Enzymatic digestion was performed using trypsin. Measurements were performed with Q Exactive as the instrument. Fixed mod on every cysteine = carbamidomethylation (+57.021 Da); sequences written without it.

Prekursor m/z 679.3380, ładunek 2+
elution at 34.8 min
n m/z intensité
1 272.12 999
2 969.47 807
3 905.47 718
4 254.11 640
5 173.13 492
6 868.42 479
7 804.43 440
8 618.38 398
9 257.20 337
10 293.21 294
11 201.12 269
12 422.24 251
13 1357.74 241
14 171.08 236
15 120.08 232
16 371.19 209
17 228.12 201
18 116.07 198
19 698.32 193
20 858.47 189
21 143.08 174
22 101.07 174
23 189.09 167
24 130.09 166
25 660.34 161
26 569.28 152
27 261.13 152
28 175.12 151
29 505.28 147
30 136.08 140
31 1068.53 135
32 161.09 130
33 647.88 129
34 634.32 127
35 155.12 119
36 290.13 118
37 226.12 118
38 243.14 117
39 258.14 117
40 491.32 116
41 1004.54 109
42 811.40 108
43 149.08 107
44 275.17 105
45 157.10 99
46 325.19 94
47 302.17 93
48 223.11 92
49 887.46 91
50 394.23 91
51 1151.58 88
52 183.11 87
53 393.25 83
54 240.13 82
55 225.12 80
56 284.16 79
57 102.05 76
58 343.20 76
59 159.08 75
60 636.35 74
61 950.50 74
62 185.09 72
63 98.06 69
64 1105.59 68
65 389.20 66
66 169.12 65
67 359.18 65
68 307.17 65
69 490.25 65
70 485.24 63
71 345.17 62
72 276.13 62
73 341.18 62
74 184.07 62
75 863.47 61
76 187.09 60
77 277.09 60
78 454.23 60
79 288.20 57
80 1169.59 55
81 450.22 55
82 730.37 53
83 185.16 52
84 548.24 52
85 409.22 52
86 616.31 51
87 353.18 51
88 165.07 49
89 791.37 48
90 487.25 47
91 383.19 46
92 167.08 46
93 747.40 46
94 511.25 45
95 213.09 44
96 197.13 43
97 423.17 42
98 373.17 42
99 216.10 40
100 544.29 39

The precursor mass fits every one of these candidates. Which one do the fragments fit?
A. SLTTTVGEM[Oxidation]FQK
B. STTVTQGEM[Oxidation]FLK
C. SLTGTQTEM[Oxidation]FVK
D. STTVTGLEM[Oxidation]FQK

The peptide is STTVTGLEM[Oxidation]FQK (D).

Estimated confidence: 99%
Matched peaks: 101.07 (Q immonium), 102.05 (E immonium), 120.08 (F immonium), 130.09 (y1-NH3), 161.09 (a2), 171.08 (b2-H2O), 189.09 (b2), 258.14 (y2-NH3), 272.12 (b3-H2O), 275.17 (y2), 284.16 (int(TTV-H2O)), 290.13 (b3), 302.17 (int(TTV)), 371.19 (b4-H2O), 389.20 (b4), 422.24 (y3), 423.17 (int(M[Oxidation]FQ)), 485.24 (y8 2+), 490.25 (b5), 505.28 (y4-CH4SO), 569.28 (y4), 634.32 (y5-CH4SO), 698.32 (y5), 747.40 (y6-CH4SO), 804.43 (y7-CH4SO), 811.40 (y6), 868.42 (y7), 905.47 (y8-CH4SO), 969.47 (y8), 1004.54 (y9-CH4SO), 1068.53 (y9), 1105.59 (y10-CH4SO), 1151.58 (y10-H2O), 1169.59 (y10)